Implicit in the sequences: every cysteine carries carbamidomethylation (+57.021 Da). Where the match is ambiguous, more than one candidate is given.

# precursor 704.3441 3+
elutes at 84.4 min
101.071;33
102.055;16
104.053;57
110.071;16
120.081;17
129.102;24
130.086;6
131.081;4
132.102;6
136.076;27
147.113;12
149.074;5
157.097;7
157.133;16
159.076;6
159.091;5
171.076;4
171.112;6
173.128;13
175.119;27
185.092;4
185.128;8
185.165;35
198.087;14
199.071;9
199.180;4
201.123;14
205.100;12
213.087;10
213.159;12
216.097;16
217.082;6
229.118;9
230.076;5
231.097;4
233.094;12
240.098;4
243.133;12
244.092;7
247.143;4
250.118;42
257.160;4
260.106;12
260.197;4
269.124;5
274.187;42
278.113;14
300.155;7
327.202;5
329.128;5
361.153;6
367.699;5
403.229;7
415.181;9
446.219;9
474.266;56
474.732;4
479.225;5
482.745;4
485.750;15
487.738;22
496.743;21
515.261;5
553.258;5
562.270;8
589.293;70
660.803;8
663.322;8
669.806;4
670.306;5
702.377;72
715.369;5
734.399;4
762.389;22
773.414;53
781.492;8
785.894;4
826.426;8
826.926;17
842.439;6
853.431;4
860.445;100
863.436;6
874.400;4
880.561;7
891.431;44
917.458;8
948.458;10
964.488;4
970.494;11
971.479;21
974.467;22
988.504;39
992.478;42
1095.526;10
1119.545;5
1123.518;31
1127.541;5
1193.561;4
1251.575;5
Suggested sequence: NYQRTVETMQSALDAEVR, probability 99%
Elemental formula: C87H143N27O32S
Monoisotopic mass: 2110.0113 Da
Mass error: -0.4 ppm
Explained intensity: 78%
Measured neutral mass: 2110.010 Da
Peak identities:
175.119  y1
274.187  y2
403.229  y3
474.266  y4
589.293  y5
702.377  y6
773.414  y7
860.445  y8
988.504  y9
1119.545  y10
853.431  y15(2+)
917.458  y16(2+)
278.113  b2
562.270  b4
663.322  b5
762.389  b6
891.431  b7
446.219  b7(2+)
992.478  b8
496.743  b8(2+)
1123.518  b9
1251.575  b10
669.806  b11(2+)
257.160  y2-17
842.439  y8-18
970.494  y9-18
971.479  y9-17
485.750  y9-18(2+)
260.106  b2-18
874.400  b7-17
974.467  b8-18
487.738  b8-18(2+)
553.258  b9-18(2+)
660.803  b11-18(2+)
250.118  a2
863.436  a7
964.488  a8
1095.526  a9
131.081  int(SA-28)
157.133  int(AL-28)
159.076  int(SA)
173.128  int(TV-28)
185.128  int(AL)
198.087  int(QS-18)
201.123  int(TV)
205.100  int(TM-28)
213.087  int(ET-18)
216.097  int(QS)
229.118  int(VE)
231.097  int(ET)
233.094  int(TM)
300.155  int(ALD)
361.153  int(TMQ)
415.181  int(DAEV)
101.071  imm Q
102.055  imm E
104.053  imm M
136.076  imm Y
670.306  b11(2+) isotope

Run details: The sample analysed here came from Homo sapiens. The protease here was trypsin. Fragmentation by HCD.